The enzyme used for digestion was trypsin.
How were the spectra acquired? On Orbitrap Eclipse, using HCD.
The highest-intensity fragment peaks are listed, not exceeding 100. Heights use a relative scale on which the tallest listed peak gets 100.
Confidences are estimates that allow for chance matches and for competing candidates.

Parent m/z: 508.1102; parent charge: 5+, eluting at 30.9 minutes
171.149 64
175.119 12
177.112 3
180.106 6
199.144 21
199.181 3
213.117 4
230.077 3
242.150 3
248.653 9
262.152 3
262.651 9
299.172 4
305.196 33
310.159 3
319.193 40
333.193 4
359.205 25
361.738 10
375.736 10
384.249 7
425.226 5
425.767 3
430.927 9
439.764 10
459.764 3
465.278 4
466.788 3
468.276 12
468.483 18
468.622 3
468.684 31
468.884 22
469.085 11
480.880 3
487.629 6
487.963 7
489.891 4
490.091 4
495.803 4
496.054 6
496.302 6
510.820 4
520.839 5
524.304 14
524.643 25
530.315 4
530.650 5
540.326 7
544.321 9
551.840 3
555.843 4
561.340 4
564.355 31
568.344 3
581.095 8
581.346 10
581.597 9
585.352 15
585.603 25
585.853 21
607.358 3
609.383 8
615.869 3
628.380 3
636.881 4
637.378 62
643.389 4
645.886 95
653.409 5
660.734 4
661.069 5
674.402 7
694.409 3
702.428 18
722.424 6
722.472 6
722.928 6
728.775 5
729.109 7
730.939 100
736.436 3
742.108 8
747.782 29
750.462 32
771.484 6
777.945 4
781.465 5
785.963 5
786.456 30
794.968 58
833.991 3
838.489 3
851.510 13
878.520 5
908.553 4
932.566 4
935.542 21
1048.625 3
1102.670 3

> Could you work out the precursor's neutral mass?
The calculation (m/z − 1.00728) × 5 returns 2535.515 Da.

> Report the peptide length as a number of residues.
Residues: 23.

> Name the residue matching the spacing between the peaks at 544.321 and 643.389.
Taking the difference yields 99.068, in agreement with valine (V), residue mass 99.068.

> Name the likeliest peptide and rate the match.
VVPGNRVLIQGIYSIRKVGKPSR [secure, 99%]

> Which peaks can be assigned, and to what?
y13++ 730.94; y11++ 645.89; a2 171.15; y11-NH3++ 637.38; y14++ 794.97; y10++ 564.36; y21^5 isotope 468.68; y14-NH3++ 786.46; y20+++ 747.78; y3 359.21; y21^5 2nd isotope 468.88; b2 199.14; y21^5 468.48; y12++ 702.43; y15++ 851.51; y1 175.12; y21^5 3rd isotope 469.09; y5 544.32; y11+++ 430.93; y19+++ isotope 729.11; y13+++ isotope 487.96; y13+++ 487.63; y3++ 180.11; y7 771.48; y14+++ isotope 530.65; y19+++ 728.78; internal-PGNR 425.23; y14-H2O++ 785.96; y9++ 520.84; internal-IQG 299.17; y10-NH3++ 555.84; y14+++ 530.32; y6 643.39; y11-H2O++ 636.88; y2 262.15; internal-IQ 242.15; y12+++ 468.62